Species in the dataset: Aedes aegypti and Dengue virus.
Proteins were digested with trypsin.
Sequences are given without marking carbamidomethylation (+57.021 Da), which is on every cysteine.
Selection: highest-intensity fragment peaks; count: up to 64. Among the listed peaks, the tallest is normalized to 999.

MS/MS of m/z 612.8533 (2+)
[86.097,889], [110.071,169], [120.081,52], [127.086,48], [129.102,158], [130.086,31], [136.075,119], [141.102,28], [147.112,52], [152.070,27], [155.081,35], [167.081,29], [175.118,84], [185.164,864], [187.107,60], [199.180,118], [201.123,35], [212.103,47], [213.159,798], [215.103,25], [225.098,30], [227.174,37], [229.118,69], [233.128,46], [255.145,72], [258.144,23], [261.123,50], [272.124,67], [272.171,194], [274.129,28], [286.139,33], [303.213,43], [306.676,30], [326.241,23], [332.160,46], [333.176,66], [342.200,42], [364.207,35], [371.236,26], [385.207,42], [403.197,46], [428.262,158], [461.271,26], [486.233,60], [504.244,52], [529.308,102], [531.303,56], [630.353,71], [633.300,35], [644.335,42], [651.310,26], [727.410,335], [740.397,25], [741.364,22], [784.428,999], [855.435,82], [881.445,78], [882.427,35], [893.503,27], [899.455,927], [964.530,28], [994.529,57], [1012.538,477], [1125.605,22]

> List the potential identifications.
{"VLIDGPTTGVPR": "very high"}

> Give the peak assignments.
| m/z | ion |
|---|---|
| 86.10 | immonium L/I |
| 127.09 | internal-GP-28 |
| 155.08 | internal-GP |
| 175.12 | y1 |
| 185.16 | a2 |
| 199.18 | internal-LI-28 |
| 201.12 | internal-ID-28 |
| 213.16 | b2 |
| 227.17 | internal-LI |
| 229.12 | internal-ID |
| 255.15 | y2-17 |
| 258.14 | internal-TGV |
| 272.17 | y2 |
| 286.14 | internal-IDG |
| 306.68 | y6-18^2 |
| 326.24 | b3 |
| 342.20 | internal-LID |
| 364.21 | y7^2 |
| 371.24 | y3 |
| 428.26 | y4 |
| 529.31 | y5 |
| 630.35 | y6 |
| 727.41 | y7 |
| 784.43 | y8 |
| 881.45 | y9-18 |
| 882.43 | y9-17 |
| 899.46 | y9 |
| 994.53 | y10-18 |
| 1012.54 | y10 |

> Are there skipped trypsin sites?
None present.